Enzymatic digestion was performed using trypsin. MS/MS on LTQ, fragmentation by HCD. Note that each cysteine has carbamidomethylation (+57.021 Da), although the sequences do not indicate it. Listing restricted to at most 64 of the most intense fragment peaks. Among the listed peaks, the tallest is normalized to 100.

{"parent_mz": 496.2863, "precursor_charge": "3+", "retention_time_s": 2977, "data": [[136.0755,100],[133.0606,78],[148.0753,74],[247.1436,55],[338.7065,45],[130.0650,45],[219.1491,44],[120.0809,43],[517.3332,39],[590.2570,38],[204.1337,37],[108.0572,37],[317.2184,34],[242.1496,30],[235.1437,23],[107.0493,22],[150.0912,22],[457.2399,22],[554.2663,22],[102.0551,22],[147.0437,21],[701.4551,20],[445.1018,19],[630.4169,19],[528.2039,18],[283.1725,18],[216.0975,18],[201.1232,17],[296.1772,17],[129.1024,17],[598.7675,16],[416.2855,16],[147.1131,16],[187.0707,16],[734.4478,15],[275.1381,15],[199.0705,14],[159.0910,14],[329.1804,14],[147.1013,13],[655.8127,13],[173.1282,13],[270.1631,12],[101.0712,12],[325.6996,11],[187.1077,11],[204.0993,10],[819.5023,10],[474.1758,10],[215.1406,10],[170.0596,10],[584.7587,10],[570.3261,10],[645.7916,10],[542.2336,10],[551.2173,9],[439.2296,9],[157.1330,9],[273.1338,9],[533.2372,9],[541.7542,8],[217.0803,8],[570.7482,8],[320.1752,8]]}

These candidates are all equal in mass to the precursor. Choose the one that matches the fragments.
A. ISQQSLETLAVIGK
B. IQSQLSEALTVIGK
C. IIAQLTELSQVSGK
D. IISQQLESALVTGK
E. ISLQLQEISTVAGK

Answer: B (IQSQLSEALTVIGK). Number of matched b and y ions: 8 for A, 11 for B, 2 for C, 4 for D and 3 for E.

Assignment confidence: very strong, 99%
Interpreted peaks:
101.0712	imm(Q)
102.0551	imm(E)
129.1024	y1-H2O
147.1131	y1
187.1077	y2-NH3
204.1337	y2
242.1496	b2
317.2184	y3
329.1804	b3
416.2855	y4
439.2296	b4-H2O
457.2399	b4
517.3332	y5
570.3261	b5
630.4169	y6
701.4551	y7